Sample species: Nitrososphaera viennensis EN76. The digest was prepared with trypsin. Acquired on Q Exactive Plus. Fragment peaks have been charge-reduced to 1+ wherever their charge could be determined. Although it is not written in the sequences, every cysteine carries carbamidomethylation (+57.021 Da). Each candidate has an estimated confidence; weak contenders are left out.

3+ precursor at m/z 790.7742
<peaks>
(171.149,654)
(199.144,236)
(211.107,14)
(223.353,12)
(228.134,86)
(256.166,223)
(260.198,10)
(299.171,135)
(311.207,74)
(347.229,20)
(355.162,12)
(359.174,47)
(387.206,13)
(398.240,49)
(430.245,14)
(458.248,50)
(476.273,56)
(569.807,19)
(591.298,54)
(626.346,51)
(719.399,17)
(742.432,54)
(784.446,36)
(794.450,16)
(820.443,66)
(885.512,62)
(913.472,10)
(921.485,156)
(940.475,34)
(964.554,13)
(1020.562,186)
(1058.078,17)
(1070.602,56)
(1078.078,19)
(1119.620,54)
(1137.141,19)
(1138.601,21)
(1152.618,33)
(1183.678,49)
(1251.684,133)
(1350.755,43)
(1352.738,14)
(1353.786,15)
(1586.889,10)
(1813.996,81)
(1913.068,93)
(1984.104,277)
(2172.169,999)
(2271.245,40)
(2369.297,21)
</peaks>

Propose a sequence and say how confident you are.
VVGMAVARPEQLVVTTKDESIK
Confidence: secure

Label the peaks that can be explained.
171.149 is a2; 199.144 is b2; 256.166 is b3; 260.198 is y2; 347.229 is y3; 355.162 is int PEQ; 359.174 is int VGMA; 387.206 is b4; 458.248 is b5; 476.273 is y4; 569.807 is b11^2+; 591.298 is y5; 626.346 is b12^2+; 719.399 is y6; 784.446 is b8; 820.443 is y7; 921.485 is y8; 1020.562 is y9; 1058.078 is y19^2+; 1078.078 is y20-NH3^2+; 1119.620 is y10; 1138.601 is b11; 1251.684 is b12; 1350.755 is b13; 1813.996 is y16; 1913.068 is y17; 1984.104 is y18; 2172.169 is y20; 2271.245 is y21

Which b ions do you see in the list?
b2, b3, b4, b5, b8, b11, b12 and b13.

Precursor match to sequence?
theoretical_mz=790.7736; error=+0.8 ppm.

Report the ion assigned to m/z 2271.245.
You are looking at y21 at m/z 2271.245, which corresponds to the last 21 residues (VGMAVARPEQLVVTTKDESIK), charge 1+.

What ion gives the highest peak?
m/z 2172.169, ion y20, the last 20 residues (GMAVARPEQLVVTTKDESIK), charge 1+.